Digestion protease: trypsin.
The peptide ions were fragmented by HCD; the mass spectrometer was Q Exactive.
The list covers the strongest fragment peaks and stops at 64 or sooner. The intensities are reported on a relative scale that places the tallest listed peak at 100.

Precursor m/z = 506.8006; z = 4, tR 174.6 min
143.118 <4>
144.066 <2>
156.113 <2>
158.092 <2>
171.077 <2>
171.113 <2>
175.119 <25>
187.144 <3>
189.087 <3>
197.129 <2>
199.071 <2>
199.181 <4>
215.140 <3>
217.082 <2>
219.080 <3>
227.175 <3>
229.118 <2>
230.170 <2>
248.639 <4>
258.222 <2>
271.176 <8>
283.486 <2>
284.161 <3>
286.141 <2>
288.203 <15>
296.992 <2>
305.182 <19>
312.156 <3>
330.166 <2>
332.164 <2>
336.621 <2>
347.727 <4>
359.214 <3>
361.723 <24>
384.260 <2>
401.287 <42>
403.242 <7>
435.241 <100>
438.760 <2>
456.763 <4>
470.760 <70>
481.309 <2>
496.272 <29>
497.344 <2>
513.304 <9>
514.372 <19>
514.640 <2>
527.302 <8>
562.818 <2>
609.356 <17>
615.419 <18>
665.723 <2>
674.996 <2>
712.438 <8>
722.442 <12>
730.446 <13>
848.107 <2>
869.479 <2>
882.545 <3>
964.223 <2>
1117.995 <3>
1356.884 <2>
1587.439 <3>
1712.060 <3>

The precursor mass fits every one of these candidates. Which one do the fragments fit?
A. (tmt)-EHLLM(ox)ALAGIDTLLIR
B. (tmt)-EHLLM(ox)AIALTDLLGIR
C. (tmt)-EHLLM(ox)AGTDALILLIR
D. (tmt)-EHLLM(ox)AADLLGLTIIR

A ((tmt)-EHLLM(ox)ALAGIDTLLIR).

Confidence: 0.99
Matched peaks: b5 2+ = 435.241, b6 2+ = 470.760, y3 = 401.287, b2 = 496.272, y1 = 175.119, b4 2+ = 361.723, b3 2+ = 305.182, y4 = 514.372, y5 = 615.419, b3 = 609.356, y2 = 288.203, y6 = 730.446, b4 = 722.442, y2-NH3 = 271.176, y6-H2O = 712.438, b7 2+ = 527.302, LL-CO internal = 199.181, GI-CO internal = 143.118, b2 2+ = 248.639, b1 = 359.214, TL-CO internal = 187.144, M(ox)A internal = 219.080, LL internal = 227.175, DT-CO internal = 189.087, TL internal = 215.140, IDT-H2O internal = 312.156, y8-H2O = 882.545, LM(ox)A internal = 332.164, cleaved tag = 230.170, y4-NH3 = 497.344, ID internal = 229.118, b5 = 869.479, b8 2+ = 562.818, IDT internal = 330.166, DT-H2O internal = 199.071, y3-NH3 = 384.260, GI internal = 171.113, DT internal = 217.082, GID internal = 286.141, y1-NH3 = 158.092, TL-H2O internal = 197.129